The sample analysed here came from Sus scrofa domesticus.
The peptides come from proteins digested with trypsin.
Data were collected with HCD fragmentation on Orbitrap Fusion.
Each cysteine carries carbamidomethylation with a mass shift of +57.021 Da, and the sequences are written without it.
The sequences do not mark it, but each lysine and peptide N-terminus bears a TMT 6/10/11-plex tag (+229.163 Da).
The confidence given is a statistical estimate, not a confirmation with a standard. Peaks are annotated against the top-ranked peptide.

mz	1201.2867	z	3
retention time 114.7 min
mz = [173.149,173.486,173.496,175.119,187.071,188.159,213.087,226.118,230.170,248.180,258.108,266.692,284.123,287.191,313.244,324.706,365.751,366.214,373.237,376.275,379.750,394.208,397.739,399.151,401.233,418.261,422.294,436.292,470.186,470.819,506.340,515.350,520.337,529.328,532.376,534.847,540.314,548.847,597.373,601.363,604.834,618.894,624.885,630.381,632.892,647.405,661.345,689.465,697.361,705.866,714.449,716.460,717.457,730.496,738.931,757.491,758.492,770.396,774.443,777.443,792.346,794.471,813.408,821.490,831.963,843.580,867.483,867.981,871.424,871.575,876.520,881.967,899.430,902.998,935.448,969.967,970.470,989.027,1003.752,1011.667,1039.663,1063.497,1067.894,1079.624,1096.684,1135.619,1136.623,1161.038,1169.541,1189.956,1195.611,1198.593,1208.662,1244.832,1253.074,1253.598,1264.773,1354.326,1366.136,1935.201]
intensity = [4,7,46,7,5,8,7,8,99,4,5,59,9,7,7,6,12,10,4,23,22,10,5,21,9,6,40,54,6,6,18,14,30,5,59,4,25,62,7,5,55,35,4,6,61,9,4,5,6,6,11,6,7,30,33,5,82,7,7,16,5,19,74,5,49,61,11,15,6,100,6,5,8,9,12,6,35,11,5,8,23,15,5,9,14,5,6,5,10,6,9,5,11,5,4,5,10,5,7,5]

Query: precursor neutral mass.
Result 3600.838 Da; calc: (m/z − 1.00728) × 3.

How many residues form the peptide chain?
The peptide has 29 residues.

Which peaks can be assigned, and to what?
y1 (376.275), y2 (532.376), y2^2 (266.692), y3 (647.405), y4 (794.471), y4^2 (397.739), y6 (1079.624), y6^2 (540.314), y7 (1208.662), y7^2 (604.834), y9^2 (705.866), y12^2 (813.408), y14^2 (899.430), y16^2 (970.470), y18^2 (1063.497), y20^2 (1169.541), y22^2 (1253.598), y25^2 (1366.136), b1 (287.191), b2 (401.233), b3 (758.492), b3^2 (379.750), b4 (871.575), b4^2 (436.292), b6 (1039.663), b6^2 (520.337), b7 (1096.684), b7^2 (548.847), b8^2 (597.373), b9 (1264.773), b9^2 (632.892), b11^2 (738.931), b12^2 (774.443), b13^2 (831.963), b14^2 (867.483), b15^2 (902.998), b17^2 (989.027), y2-17 (515.350), y3-17 (630.381), y4-17 (777.443), y5-17 (876.520), y20-17^2 (1161.038), a2 (373.237), a3 (730.496), a4 (843.580), a6 (1011.667), precursor-17^3 (1195.611), int DA (187.071), int PD (213.087), int PAG (226.118), int ADA (258.108), int APD (284.123), int PAGPA (394.208), int PDAD (399.151), int PDADA (470.186), tag ion (230.170), b14^2 isotope (867.981)

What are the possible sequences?
#1 GNKIPAGPAPDADAAGDSGASDEWVFDRK [secure]

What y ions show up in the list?
y1, y2, y3, y4, y6, y7, y9, y12, y14, y16, y18, y20, y22 and y25.